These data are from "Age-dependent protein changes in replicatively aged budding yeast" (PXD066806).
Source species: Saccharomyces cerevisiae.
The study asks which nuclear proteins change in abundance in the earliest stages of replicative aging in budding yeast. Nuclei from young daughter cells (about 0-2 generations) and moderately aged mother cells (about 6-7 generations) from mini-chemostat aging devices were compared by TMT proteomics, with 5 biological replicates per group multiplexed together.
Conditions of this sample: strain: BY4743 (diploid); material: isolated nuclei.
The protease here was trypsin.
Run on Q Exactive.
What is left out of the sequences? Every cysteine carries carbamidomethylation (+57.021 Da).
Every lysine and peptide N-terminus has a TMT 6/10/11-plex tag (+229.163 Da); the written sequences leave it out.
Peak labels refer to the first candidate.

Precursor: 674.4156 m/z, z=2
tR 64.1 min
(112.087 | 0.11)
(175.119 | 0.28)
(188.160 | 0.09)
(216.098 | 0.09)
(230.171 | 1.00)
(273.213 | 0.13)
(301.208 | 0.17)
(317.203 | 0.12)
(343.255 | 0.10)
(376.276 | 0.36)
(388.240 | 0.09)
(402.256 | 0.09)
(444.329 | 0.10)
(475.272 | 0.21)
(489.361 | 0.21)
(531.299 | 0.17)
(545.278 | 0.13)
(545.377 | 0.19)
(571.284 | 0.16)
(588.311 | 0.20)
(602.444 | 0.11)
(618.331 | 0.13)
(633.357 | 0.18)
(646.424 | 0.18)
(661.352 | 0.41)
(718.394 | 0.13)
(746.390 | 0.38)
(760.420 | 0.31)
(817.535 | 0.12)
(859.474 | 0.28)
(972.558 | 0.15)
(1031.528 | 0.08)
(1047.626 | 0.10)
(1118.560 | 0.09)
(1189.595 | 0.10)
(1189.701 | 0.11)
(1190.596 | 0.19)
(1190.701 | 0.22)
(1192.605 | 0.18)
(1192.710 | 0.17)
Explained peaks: 230.171 is intact tag; 273.213 is a1; 301.208 is b1; 376.276 is y1; 402.256 is b2; 489.361 is y2; 531.299 is b3; 602.444 is y3; 618.331 is b4; 718.394 is a5; 746.390 is b5; 817.535 is y5; 859.474 is b6; 972.558 is b7; 1047.626 is y7
Rank 1: ATESQIIK (confidence 0.99)
Modified residues: only the fixed ones; Elemental formula: C54[13C]8H108N12[15N]2O18; Theoretical neutral mass: 1346.8175 Da; Precursor mass error: -0.6 ppm; Matched intensity: 46%; Protein match: Zuotin (ZUO1, P32527); Location: 111-118; Precursor neutral mass: 1346.817 Da; Order taken from the database: none